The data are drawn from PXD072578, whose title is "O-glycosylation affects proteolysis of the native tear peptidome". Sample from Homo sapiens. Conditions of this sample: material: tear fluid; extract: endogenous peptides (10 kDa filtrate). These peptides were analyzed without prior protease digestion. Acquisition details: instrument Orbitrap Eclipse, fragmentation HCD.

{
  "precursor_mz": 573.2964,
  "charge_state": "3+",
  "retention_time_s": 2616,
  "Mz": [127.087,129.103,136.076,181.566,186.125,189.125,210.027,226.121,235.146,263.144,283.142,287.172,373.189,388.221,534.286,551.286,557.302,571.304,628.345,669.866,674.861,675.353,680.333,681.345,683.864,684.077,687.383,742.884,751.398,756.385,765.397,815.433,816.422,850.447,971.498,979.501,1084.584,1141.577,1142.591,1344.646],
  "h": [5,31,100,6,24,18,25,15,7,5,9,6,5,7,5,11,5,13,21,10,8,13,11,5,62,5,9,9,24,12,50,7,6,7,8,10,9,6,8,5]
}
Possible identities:
- GKTTYEKYLGPQYVA, 0.99
Mods: none | Molecular formula: C80H120N18O24 | Precursor error: -2.9 ppm | Share of listed intensity explained: 66% | Bond coverage: 10 of 14 | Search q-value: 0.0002 | From protein: Lactotransferrin (LTF, P02788) | Measured neutral mass: 1716.867 Da | Stretches of unproven order: G1-K2, K7-Y8, P11-Q12, V14-A15
Marked peaks: 136.076 -> immonium Y; 186.125 -> b2; 189.125 -> y2; 226.121 -> internal PQ; 235.146 -> internal YV-CO; 263.144 -> internal YV; 283.142 -> internal GPQ; 287.172 -> b3; 388.221 -> b4; 534.286 -> b9-NH3^2; 551.286 -> b5; 571.304 -> b10^2; 674.861 -> b12-H2O^2; 675.353 -> b12-NH3^2; 680.333 -> b6; 683.864 -> b12^2; 756.385 -> b13-H2O^2; 765.397 -> b13^2; 971.498 -> b8; 1084.584 -> b9; 1141.577 -> b10